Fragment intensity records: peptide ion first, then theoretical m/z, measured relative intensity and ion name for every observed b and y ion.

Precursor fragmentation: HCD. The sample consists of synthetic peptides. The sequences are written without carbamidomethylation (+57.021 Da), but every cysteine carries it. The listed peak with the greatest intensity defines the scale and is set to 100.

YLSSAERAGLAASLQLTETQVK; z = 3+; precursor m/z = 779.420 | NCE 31
BEGIN PEAKS
- m/z 147.113 I 68 ann y1+
- m/z 246.181 I 9 ann y2+
- m/z 277.155 I 64 ann b2+
- m/z 364.187 I 14 ann b3+
- m/z 374.240 I 9 ann y3+
- m/z 468.233 I 9 ann b9++
- m/z 475.287 I 36 ann y4+
- m/z 560.293 I 18 ann b11++
- m/z 595.812 I 14 ann b12++
- m/z 604.330 I 23 ann y5+
- m/z 639.328 I 9 ann b13++
- m/z 705.378 I 100 ann y6+
- m/z 816.441 I 9 ann b16++
- m/z 818.462 I 73 ann y7+
- m/z 878.437 I 27 ann b8+
- m/z 935.458 I 18 ann b9+
- m/z 943.521 I 9 ann y18++
- m/z 946.520 I 59 ann y8+
- m/z 987.037 I 14 ann y19++
- m/z 1030.553 I 91 ann y20++
- m/z 1048.542 I 32 ann b10+
- m/z 1059.604 I 32 ann y9+
- m/z 1087.095 I 9 ann y21++
- m/z 1119.579 I 23 ann b11+
- m/z 1146.636 I 27 ann y10+
- m/z 1190.616 I 23 ann b12+
- m/z 1217.674 I 9 ann y11+
- m/z 1277.648 I 23 ann b13+
END PEAKS

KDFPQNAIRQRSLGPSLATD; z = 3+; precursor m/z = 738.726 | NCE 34
BEGIN PEAKS
- m/z 134.045 I 17 ann y1+
- m/z 235.092 I 68 ann y2+
- m/z 244.129 I 24 ann b2+
- m/z 306.130 I 5 ann y3+
- m/z 391.198 I 22 ann b3+
- m/z 401.198 I 2 ann b7++
- m/z 603.298 I 2 ann y6+
- m/z 660.320 I 2 ann y7+
- m/z 707.394 I 4 ann y13++
- m/z 730.352 I 4 ann b6+
- m/z 742.913 I 5 ann y14++
- m/z 773.404 I 2 ann y8+
- m/z 777.929 I 6 ann b13++
- m/z 799.934 I 3 ann y15++
- m/z 806.439 I 4 ann b14++
- m/z 854.966 I 30 ann b15++
- m/z 863.963 I 7 ann y16++
- m/z 898.482 I 14 ann b16++
- m/z 912.490 I 100 ann y17++
- m/z 955.024 I 22 ann b17++
- m/z 986.024 I 67 ann y18++
- m/z 990.542 I 23 ann b18++
- m/z 1043.537 I 55 ann y19++
END PEAKS

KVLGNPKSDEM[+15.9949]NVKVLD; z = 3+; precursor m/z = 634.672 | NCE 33
BEGIN PEAKS
- m/z 134.045 I 18 ann y1+
- m/z 228.171 I 30 ann b2+
- m/z 247.129 I 52 ann y2+
- m/z 341.255 I 24 ann b3+
- m/z 346.197 I 6 ann y3+
- m/z 417.723 I 3 ann y7++
- m/z 470.267 I 9 ann b9++
- m/z 474.292 I 33 ann y4+
- m/z 512.319 I 12 ann b5+
- m/z 573.361 I 6 ann y5+
- m/z 608.306 I 12 ann b11++
- m/z 665.327 I 33 ann b12++
- m/z 695.848 I 24 ann y12++
- m/z 714.861 I 100 ann b13++
- m/z 737.467 I 9 ann b7+
- m/z 752.869 I 6 ann y13++
- m/z 778.909 I 21 ann b14++
- m/z 781.380 I 21 ann y14++
- m/z 828.443 I 24 ann b15++
- m/z 834.439 I 6 ann y7+
- m/z 837.922 I 48 ann y15++
- m/z 887.456 I 27 ann y16++
- m/z 1165.541 I 9 ann y10+
END PEAKS

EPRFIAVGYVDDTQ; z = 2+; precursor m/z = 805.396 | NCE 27
BEGIN PEAKS
- m/z 147.076 I 100 ann y1+
- m/z 248.124 I 86 ann y2+
- m/z 363.151 I 13 ann y3+
- m/z 383.204 I 4 ann b3+
- m/z 435.745 I 6 ann b8++
- m/z 478.178 I 29 ann y4+
- m/z 517.277 I 15 ann b9++
- m/z 530.272 I 5 ann b4+
- m/z 566.811 I 6 ann b10++
- m/z 577.246 I 28 ann y5+
- m/z 624.325 I 2 ann b11++
- m/z 643.356 I 35 ann b5+
- m/z 681.838 I 4 ann b12++
- m/z 714.393 I 38 ann b6+
- m/z 732.362 I 22 ann b13++
- m/z 740.310 I 8 ann y6+
- m/z 740.875 I 3 ann y13++
- m/z 797.331 I 24 ann y7+
- m/z 813.462 I 95 ann b7+
- m/z 870.483 I 31 ann b8+
- m/z 896.400 I 15 ann y8+
- m/z 967.437 I 11 ann y9+
- m/z 1033.547 I 66 ann b9+
- m/z 1132.615 I 68 ann b10+
- m/z 1247.642 I 32 ann b11+
- m/z 1362.669 I 48 ann b12+
- m/z 1463.717 I 33 ann b13+
END PEAKS

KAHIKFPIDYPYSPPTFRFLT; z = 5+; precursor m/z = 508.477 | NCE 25
BEGIN PEAKS
- m/z 120.066 I 21 ann y1+
- m/z 337.198 I 6 ann b3+
- m/z 350.875 I 11 ann b9+++
- m/z 405.229 I 16 ann b10+++
- m/z 411.753 I 7 ann b7++
- m/z 437.580 I 4 ann b11+++
- m/z 441.248 I 5 ann y7++
- m/z 450.282 I 7 ann b4+
- m/z 468.295 I 10 ann b8++
- m/z 489.774 I 33 ann y8++
- m/z 525.808 I 100 ann b9++
- m/z 533.290 I 4 ann y9++
- m/z 536.319 I 6 ann y4+
- m/z 607.340 I 58 ann b10++
- m/z 655.866 I 10 ann b11++
- m/z 663.348 I 20 ann y11++
- m/z 683.388 I 14 ann y5+
- m/z 725.446 I 4 ann b6+
- m/z 737.398 I 21 ann b12++
- m/z 780.914 I 17 ann b13++
- m/z 784.435 I 13 ann y6+
- m/z 881.488 I 17 ann y7+
- m/z 978.541 I 9 ann y8+
- m/z 1065.573 I 8 ann y9+
END PEAKS

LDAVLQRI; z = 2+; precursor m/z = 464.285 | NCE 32
BEGIN PEAKS
- m/z 132.102 I 7 ann y1+
- m/z 229.118 I 66 ann b2+
- m/z 265.176 I 2 ann y4++
- m/z 288.203 I 10 ann y2+
- m/z 300.155 I 38 ann b3+
- m/z 398.737 I 2 ann b7++
- m/z 399.224 I 11 ann b4+
- m/z 416.262 I 42 ann y3+
- m/z 512.308 I 4 ann b5+
- m/z 529.346 I 100 ann y4+
- m/z 628.414 I 56 ann y5+
- m/z 699.451 I 84 ann y6+
- m/z 796.468 I 2 ann b7+
- m/z 814.478 I 63 ann y7+
END PEAKS

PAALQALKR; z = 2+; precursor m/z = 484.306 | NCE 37
BEGIN PEAKS
- m/z 169.097 I 82 ann b2+
- m/z 175.119 I 46 ann y1+
- m/z 240.134 I 76 ann b3+
- m/z 303.214 I 8 ann y2+
- m/z 308.200 I 4 ann y5++
- m/z 353.218 I 8 ann b4+
- m/z 364.742 I 7 ann y6++
- m/z 400.261 I 9 ann y7++
- m/z 416.298 I 9 ann y3+
- m/z 435.780 I 9 ann y8++
- m/z 481.277 I 2 ann b5+
- m/z 487.335 I 40 ann y4+
- m/z 552.314 I 3 ann b6+
- m/z 615.394 I 67 ann y5+
- m/z 665.398 I 1 ann b7+
- m/z 728.478 I 55 ann y6+
- m/z 799.515 I 100 ann y7+
- m/z 870.552 I 96 ann y8+
END PEAKS

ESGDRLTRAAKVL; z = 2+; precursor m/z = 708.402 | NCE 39
BEGIN PEAKS
- m/z 132.102 I 9 ann y1+
- m/z 217.082 I 11 ann b2+
- m/z 231.170 I 22 ann y2+
- m/z 359.265 I 14 ann y3+
- m/z 458.236 I 29 ann b8++
- m/z 514.340 I 100 ann y9++
- m/z 529.273 I 9 ann b10++
- m/z 545.231 I 20 ann b5+
- m/z 593.320 I 94 ann b11++
- m/z 642.855 I 60 ann b12++
- m/z 643.881 I 92 ann y12++
- m/z 758.488 I 21 ann y7+
- m/z 871.572 I 24 ann y8+
- m/z 1057.538 I 27 ann b10+
END PEAKS

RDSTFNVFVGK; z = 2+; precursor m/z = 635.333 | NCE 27
BEGIN PEAKS
- m/z 147.113 I 21 ann y1+
- m/z 204.134 I 100 ann y2+
- m/z 272.135 I 6 ann b2+
- m/z 303.203 I 50 ann y3+
- m/z 359.167 I 1 ann b3+
- m/z 361.167 I 13 ann b6++
- m/z 410.701 I 36 ann b7++
- m/z 450.271 I 30 ann y4+
- m/z 460.215 I 3 ann b4+
- m/z 484.235 I 20 ann b8++
- m/z 533.769 I 4 ann b9++
- m/z 549.340 I 5 ann y5+
- m/z 562.280 I 1 ann b10++
- m/z 607.283 I 6 ann b5+
- m/z 663.382 I 3 ann y6+
- m/z 721.326 I 39 ann b6+
- m/z 810.451 I 2 ann y7+
- m/z 820.395 I 84 ann b7+
- m/z 911.499 I 1 ann y8+
- m/z 967.463 I 83 ann b8+
- m/z 998.531 I 3 ann y9+
- m/z 1066.532 I 69 ann b9+
- m/z 1113.557 I 2 ann y10+
- m/z 1123.553 I 23 ann b10+
END PEAKS

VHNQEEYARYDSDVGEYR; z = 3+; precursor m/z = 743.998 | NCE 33
BEGIN PEAKS
- m/z 175.119 I 6 ann y1+
- m/z 237.135 I 56 ann b2+
- m/z 338.182 I 24 ann y2+
- m/z 351.178 I 8 ann b3+
- m/z 479.236 I 2 ann b4+
- m/z 524.246 I 3 ann y4+
- m/z 608.279 I 1 ann b5+
- m/z 623.315 I 27 ann y5+
- m/z 665.805 I 2 ann y11++
- m/z 703.310 I 1 ann b11++
- m/z 747.336 I 7 ann y12++
- m/z 804.340 I 4 ann b13++
- m/z 811.858 I 8 ann y13++
- m/z 825.374 I 13 ann y7+
- m/z 876.379 I 12 ann y14++
- m/z 882.385 I 1 ann b15++
- m/z 940.401 I 26 ann y8+
- m/z 946.906 I 2 ann b16++
- m/z 997.430 I 100 ann y16++
- m/z 1065.959 I 2 ann y17++
- m/z 1103.464 I 3 ann y9+
END PEAKS

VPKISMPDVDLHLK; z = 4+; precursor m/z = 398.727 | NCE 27
BEGIN PEAKS
- m/z 147.113 I 15 ann y1+
- m/z 197.128 I 2 ann b2+
- m/z 199.132 I 3 ann y3++
- m/z 255.674 I 15 ann y4++
- m/z 260.197 I 11 ann y2+
- m/z 312.843 I 33 ann y8+++
- m/z 325.223 I 2 ann b3+
- m/z 328.694 I 2 ann b6++
- m/z 362.721 I 10 ann y6++
- m/z 397.256 I 15 ann y3+
- m/z 420.235 I 5 ann y7++
- m/z 434.733 I 3 ann b8++
- m/z 438.307 I 2 ann b4+
- m/z 465.927 I 2 ann y12+++
- m/z 468.761 I 100 ann y8++
- m/z 498.278 I 22 ann y13+++
- m/z 510.340 I 19 ann y4+
- m/z 525.340 I 9 ann b5+
- m/z 534.281 I 4 ann y9++
- m/z 625.367 I 37 ann y5+
- m/z 634.339 I 2 ann y11++
- m/z 656.380 I 6 ann b6+
- m/z 698.387 I 3 ann y12++
- m/z 724.435 I 23 ann y6+
- m/z 839.462 I 27 ann y7+
- m/z 868.460 I 1 ann b8+
- m/z 936.515 I 16 ann y8+
- m/z 1154.587 I 1 ann y10+
END PEAKS

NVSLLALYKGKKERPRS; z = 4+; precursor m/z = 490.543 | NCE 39
BEGIN PEAKS
- m/z 106.050 I 2 ann y1+
- m/z 214.119 I 16 ann b2+
- m/z 258.156 I 3 ann y4++
- m/z 301.151 I 2 ann b3+
- m/z 359.204 I 10 ann y3+
- m/z 362.556 I 4 ann y9+++
- m/z 386.725 I 3 ann y6++
- m/z 416.911 I 13 ann y10+++
- m/z 450.772 I 3 ann y7++
- m/z 454.605 I 17 ann y11+++
- m/z 478.284 I 35 ann y12+++
- m/z 479.283 I 57 ann y8++
- m/z 482.289 I 7 ann b13+++
- m/z 515.305 I 8 ann y4+
- m/z 515.979 I 28 ann y13+++
- m/z 534.323 I 2 ann b14+++
- m/z 543.331 I 54 ann y9++
- m/z 553.674 I 5 ann y14+++
- m/z 582.684 I 6 ann y15+++
- m/z 624.862 I 91 ann y10++
- m/z 644.347 I 2 ann y5+
- m/z 681.404 I 58 ann y11++
- m/z 716.923 I 100 ann y12++
- m/z 772.442 I 1 ann y6+
- m/z 773.465 I 62 ann y13++
- m/z 830.007 I 2 ann y14++
- m/z 873.523 I 1 ann y15++
- m/z 900.537 I 2 ann y7+
- m/z 957.559 I 5 ann y8+
- m/z 1085.654 I 1 ann y9+
END PEAKS

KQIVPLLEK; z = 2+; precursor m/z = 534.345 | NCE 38
BEGIN PEAKS
- m/z 147.113 I 22 ann y1+
- m/z 257.161 I 9 ann b2+
- m/z 276.155 I 19 ann y2+
- m/z 283.687 I 4 ann b5++
- m/z 300.192 I 2 ann y5++
- m/z 370.245 I 7 ann b3+
- m/z 389.239 I 27 ann y3+
- m/z 461.292 I 2 ann b8++
- m/z 469.313 I 17 ann b4+
- m/z 502.324 I 6 ann y4+
- m/z 566.366 I 4 ann b5+
- m/z 599.376 I 100 ann y5+
- m/z 679.450 I 18 ann b6+
- m/z 698.445 I 20 ann y6+
- m/z 792.534 I 6 ann b7+
- m/z 811.529 I 17 ann y7+
- m/z 921.577 I 3 ann b8+
- m/z 939.587 I 7 ann y8+
END PEAKS

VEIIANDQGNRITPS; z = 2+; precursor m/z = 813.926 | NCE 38
BEGIN PEAKS
- m/z 203.103 I 39 ann y2+
- m/z 229.118 I 100 ann b2+
- m/z 304.150 I 5 ann y3+
- m/z 342.202 I 26 ann b3+
- m/z 455.286 I 1 ann b4+
- m/z 573.336 I 2 ann y5+
- m/z 687.378 I 2 ann y6+
- m/z 744.400 I 7 ann y7+
- m/z 872.458 I 18 ann y8+
- m/z 987.485 I 7 ann y9+
- m/z 1101.528 I 13 ann y10+
- m/z 1172.565 I 23 ann y11+
- m/z 1210.617 I 4 ann b11+
- m/z 1285.650 I 10 ann y12+
- m/z 1398.734 I 3 ann y13+
- m/z 1424.749 I 1 ann b13+
END PEAKS